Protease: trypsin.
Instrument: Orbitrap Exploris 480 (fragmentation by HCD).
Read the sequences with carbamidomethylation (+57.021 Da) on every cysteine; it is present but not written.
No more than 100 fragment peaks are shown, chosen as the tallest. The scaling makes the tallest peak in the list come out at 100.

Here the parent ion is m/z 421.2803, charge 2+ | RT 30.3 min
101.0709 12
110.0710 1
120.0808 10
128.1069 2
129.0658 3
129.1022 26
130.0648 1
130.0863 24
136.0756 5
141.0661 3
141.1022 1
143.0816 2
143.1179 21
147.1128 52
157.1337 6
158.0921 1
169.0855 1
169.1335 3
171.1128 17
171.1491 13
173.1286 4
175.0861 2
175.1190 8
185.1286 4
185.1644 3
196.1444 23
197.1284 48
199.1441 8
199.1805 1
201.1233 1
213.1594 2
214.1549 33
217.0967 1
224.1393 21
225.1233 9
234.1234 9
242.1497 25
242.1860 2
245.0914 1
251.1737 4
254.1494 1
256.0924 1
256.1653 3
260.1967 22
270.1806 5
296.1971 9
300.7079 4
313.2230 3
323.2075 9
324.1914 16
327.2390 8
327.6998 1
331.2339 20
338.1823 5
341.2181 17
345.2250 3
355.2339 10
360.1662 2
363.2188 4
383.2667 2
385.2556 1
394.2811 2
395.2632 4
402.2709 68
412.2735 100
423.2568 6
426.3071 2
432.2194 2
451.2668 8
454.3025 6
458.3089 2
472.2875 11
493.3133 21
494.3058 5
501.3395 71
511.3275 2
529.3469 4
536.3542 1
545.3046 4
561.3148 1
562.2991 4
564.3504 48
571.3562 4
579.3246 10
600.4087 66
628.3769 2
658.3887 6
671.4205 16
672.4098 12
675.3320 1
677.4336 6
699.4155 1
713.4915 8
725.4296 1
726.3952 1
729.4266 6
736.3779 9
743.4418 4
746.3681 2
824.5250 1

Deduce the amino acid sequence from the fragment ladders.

The neutral mass of the precursor (m/z 421.2803, 2+) is 840.546 Da.

y series (read from the C-terminus; start 19.018, water plus a proton):
y1 147.1128: +128.0950 = K
y2 260.1967: +113.0839 = L/I
y3 331.2339: +71.0372 = A
y4 402.2709: +71.0370 = A
y5 501.3395: +99.0686 = V
y6 600.4087: +99.0692 = V
y7 713.4915: +113.0828 = L/I
From the last y ion to the intact peptide (MH+): 128.06 = Q

b ions in order from the N-terminus, measured from a proton (1.007):
b2 242.1497: +241.1424 = a mass that would fit L/I + Q
b3 341.2181: +99.0684 = V
b5 511.3275: +170.1094 = a mass that would fit A + V, or G + L/I
Remaining mass between the last b ion and MH+ - H2O: 312.22 = perhaps R + R

The match is QLVVAAIK (calculated mass 840.543 Da). The masses do not tell L from I, so that choice is not read from the ladders.

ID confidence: firm
Ions assigned: parent-H2O²⁺ (412.2735), y5 (501.3395), y4 (402.2709), y6 (600.4087), y1 (147.1128), b6-H2O (564.3504), a2 (214.1549), y1-H2O (129.1022), b2 (242.1497), y1-NH3 (130.0863), y2 (260.1967), b2-H2O (224.1393), b5-H2O (493.3133), VA-CO internal (143.1179), y3 (331.2339), VA internal (171.1128), b3 (341.2181), b3-NH3 (324.1914), VV-CO internal (171.1491), a1 (101.0709), VAAI internal (355.2339), b2-NH3 (225.1233), b3-H2O (323.2075), VV internal (199.1441), y7 (713.4915), b4-NH3 (423.2568), AI-CO internal (157.1337), b7-H2O (677.4336), VVA internal (270.1806), y6²⁺ (300.7079), AI internal (185.1286), y5²⁺ (251.1737), a3 (313.2230), LV-CO internal (185.1644), AAI internal (256.1653), AA internal (143.0816), y2-H2O (242.1860), LVVA internal (383.2667), LV internal (213.1594), b5 (511.3275)